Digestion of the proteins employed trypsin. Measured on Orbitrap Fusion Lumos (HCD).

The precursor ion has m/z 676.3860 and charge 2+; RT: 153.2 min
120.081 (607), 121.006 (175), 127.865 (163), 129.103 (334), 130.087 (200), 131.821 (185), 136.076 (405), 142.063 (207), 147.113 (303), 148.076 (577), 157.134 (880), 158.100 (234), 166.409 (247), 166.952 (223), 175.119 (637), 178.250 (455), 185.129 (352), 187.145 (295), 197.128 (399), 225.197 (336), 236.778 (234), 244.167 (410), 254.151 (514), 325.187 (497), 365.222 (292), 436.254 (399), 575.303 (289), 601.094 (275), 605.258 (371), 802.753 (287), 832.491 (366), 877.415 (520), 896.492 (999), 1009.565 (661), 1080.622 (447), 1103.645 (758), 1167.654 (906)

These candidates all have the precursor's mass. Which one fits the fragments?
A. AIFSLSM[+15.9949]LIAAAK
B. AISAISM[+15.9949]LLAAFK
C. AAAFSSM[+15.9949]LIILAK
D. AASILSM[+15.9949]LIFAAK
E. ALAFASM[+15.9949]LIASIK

Select B (AISAISM[+15.9949]LLAAFK). b and y ion matches: 3 for A, 8 for B, 1 for C, 4 for D and 3 for E.

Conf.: high
Identified fragments:
m/z 896.492: y(8)
m/z 1167.654: y(11)
m/z 157.134: a(2)
m/z 1103.645: y(11)-CH4SO
m/z 1009.565: y(9)
m/z 120.081: imm. F
m/z 254.151: b(3)-H2O
m/z 325.187: b(4)-H2O
m/z 1080.622: y(10)
m/z 244.167: a(3)
m/z 436.254: y(4)
m/z 832.491: y(8)-CH4SO
m/z 185.129: b(2)
m/z 129.103: y(1)-H2O
m/z 147.113: y(1)
m/z 365.222: y(3)
m/z 130.087: y(1)-NH3